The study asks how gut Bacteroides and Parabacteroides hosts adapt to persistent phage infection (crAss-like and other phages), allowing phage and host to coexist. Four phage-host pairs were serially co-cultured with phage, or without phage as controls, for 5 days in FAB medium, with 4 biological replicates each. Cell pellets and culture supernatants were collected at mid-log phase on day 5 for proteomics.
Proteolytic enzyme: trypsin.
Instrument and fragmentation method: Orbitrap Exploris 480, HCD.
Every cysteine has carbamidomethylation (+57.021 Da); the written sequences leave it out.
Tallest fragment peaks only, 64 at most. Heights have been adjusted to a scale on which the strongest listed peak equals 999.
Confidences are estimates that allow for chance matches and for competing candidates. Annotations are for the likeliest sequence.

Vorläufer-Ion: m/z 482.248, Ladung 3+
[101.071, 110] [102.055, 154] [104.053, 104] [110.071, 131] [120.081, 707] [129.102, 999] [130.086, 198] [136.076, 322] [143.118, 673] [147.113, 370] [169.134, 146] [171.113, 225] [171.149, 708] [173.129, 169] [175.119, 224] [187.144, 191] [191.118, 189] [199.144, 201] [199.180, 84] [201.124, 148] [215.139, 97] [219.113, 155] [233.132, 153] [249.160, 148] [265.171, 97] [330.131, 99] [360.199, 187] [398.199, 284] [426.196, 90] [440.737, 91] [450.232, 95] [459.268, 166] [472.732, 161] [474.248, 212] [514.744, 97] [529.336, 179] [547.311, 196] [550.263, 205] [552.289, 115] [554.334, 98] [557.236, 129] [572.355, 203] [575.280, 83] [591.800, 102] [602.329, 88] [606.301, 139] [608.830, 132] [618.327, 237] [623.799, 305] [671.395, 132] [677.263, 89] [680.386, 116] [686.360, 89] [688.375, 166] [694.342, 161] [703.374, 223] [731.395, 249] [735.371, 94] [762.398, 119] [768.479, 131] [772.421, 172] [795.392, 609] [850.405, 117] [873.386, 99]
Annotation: y1 +K at 147.11, y5 at 618.33, y9++ at 514.74, y10++ +A at 550.26, y11++ +F at 623.80, b2 +VV at 199.14, y1-H2O at 129.10, y1-NH3 at 130.09, y5-CH4SO at 554.33, y11-CH4SO++ at 591.80, a2 at 171.15, immonium E at 102.06, immonium M at 104.05, immonium H at 110.07, immonium F at 120.08
Candidate: VVFAEGSHPNM[+15.9949]LK
Confidence in the match: 99%
PTMs: oxidation on M11
Elemental formula: C64H101N17O19S
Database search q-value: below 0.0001
Residues whose order the peaks leave open: E5-H8, P9-L12
Likely co-fragmented peptide: RGDM[+15.9949]NSPVLVGGAR (3+), giving y1 at 175.12, y4 at 360.20, y5 at 459.27, y6 at 572.36, b6 at 677.26, b8 at 873.39